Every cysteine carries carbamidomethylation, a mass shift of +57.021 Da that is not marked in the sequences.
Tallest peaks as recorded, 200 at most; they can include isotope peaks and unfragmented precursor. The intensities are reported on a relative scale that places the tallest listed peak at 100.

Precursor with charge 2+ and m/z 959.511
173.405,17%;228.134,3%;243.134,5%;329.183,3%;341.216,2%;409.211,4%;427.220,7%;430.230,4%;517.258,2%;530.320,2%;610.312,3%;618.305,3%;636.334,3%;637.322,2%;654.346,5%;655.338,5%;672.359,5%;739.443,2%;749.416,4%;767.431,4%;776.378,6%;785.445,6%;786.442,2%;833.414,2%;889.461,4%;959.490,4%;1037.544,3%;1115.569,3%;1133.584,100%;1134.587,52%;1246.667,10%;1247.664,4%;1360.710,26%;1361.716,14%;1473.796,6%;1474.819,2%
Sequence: LETTINIPFISATSEGPK
ID confidence: very high, 99%
PTMs: none
Elemental formula: C86H140N20O29
Theoretical neutral mass: 1917.0095 Da
Backbone bonds with an ion: 10 of 17
Protein match: Chaperone protein DnaK (dnaK, A0A0D8FY77)
Protein positions: 249-266
Species: Ferrimicrobium acidiphilum
Neutral mass: 1917.007 Da
Residues the ladder does not order: L1-E2, P8-F9, S11-A12, E15-K18
Assignments:
1133.584  y11
1134.587  y11 isotope
1360.710  y13
1361.716  y13 isotope
1246.667  y12
427.220  b4-H2O
776.378  y8
1473.796  y14
785.445  b7
654.346  b6-H2O
672.359  b6
243.134  b2
889.461  y9
767.431  b7-H2O
430.230  y4
1247.664  y12 isotope
618.305  y6
1115.569  y11-H2O
329.183  internal-TIN
228.134  internal-IN
786.442  b7 isotope
517.258  y5
341.216  internal-INI

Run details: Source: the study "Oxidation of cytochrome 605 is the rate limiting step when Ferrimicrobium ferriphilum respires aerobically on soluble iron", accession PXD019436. Sample organism: Ferrimicrobium acidiphilum DSM 19497. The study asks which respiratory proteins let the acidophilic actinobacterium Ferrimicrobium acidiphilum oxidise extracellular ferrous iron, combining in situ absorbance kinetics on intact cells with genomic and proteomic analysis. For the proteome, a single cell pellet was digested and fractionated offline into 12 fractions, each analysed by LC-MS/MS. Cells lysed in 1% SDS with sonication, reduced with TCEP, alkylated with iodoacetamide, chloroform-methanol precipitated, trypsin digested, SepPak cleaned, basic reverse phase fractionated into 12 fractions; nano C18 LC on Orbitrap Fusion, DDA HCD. Digested with trypsin. Acquired on Orbitrap Fusion with HCD.